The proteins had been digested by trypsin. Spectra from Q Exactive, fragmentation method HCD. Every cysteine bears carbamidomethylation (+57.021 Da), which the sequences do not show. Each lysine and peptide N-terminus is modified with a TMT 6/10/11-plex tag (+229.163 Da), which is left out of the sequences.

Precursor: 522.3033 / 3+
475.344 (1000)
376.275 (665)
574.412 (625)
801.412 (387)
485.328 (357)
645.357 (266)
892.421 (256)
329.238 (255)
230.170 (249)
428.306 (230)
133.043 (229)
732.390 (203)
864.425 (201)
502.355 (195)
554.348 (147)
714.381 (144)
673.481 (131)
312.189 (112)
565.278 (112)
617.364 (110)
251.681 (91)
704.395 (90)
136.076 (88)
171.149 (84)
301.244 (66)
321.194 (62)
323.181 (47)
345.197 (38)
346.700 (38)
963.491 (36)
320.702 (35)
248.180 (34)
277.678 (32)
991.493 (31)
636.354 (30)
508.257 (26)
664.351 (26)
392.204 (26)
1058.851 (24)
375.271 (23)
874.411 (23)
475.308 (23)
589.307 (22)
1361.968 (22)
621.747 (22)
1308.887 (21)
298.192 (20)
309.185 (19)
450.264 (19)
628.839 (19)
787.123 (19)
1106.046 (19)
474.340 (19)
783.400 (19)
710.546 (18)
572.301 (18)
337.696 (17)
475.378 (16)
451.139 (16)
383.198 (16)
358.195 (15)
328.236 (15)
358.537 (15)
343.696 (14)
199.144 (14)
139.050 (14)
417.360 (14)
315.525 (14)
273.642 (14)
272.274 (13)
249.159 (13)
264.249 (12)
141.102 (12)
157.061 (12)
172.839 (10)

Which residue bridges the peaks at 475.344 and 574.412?
Between the peaks lies a gap of 99.068, matching valine (V), for which the residue mass is 99.068.

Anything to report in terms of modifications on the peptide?
Negative.

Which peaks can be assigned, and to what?
immonium C(cam): 133.043
VV-CO internal: 171.149
VV internal: 199.144
cleaved tag: 230.170
a1: 301.244
b1: 329.238
y1: 376.275
b2: 428.306
y2: 475.344
b3: 485.328
y3: 574.412
a4: 617.364
b4: 645.357
y4: 673.481
a5: 704.395
b5-H2O: 714.381
b5: 732.390
a6: 864.425
b6-H2O: 874.411
b6: 892.421
a7: 963.491
b7: 991.493

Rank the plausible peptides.
VVGCSCVVVK
Confidence: 0.99

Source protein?
Small ribosomal subunit protein eS12 (RPS12, P25398), residues 103 to 112.